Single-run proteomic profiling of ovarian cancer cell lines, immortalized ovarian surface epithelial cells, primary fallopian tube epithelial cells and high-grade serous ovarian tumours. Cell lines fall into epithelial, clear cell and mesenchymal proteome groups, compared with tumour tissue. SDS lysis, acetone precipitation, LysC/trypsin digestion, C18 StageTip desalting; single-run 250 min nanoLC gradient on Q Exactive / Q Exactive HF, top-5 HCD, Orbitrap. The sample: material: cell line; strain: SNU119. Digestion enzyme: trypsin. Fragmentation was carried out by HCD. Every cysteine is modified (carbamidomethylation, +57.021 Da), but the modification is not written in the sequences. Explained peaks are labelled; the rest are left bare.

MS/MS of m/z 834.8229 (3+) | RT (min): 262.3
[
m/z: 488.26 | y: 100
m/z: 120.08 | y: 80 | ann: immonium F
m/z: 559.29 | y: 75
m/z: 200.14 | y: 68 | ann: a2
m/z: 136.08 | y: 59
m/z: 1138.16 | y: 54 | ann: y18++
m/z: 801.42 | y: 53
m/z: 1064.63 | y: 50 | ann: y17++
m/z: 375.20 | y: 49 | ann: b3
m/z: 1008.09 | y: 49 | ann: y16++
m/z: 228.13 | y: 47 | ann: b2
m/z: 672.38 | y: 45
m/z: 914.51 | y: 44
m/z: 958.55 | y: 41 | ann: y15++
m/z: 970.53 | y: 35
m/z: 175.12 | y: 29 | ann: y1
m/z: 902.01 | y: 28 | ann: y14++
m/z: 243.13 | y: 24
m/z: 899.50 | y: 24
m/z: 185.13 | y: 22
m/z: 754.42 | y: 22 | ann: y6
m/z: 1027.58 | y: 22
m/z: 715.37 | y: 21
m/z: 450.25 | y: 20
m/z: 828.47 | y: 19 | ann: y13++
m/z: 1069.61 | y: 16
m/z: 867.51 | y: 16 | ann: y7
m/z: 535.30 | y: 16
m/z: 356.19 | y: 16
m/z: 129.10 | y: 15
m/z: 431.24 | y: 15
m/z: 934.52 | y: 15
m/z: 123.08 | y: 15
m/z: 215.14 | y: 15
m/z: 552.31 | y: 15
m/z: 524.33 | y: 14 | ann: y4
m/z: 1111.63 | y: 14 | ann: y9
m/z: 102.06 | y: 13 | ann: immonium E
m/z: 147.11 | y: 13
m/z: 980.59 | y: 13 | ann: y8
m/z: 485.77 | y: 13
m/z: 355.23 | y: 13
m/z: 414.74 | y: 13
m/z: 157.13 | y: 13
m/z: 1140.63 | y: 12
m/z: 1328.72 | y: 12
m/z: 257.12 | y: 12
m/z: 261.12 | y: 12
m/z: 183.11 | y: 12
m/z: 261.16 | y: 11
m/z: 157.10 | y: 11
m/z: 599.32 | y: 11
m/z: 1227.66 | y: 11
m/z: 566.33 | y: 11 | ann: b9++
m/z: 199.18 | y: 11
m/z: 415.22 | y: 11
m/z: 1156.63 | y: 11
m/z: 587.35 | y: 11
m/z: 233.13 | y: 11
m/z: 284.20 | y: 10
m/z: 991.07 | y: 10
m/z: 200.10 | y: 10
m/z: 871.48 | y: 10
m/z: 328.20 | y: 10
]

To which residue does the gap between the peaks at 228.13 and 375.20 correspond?
Delta = 147.07; match: phenylalanine (F) (residue mass 147.07).

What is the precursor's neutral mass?
First m/z − 1.00728, then × 3: 2501.447 Da.

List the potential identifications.
1. NLFLVIFQRFIMILTEHLVR - 99%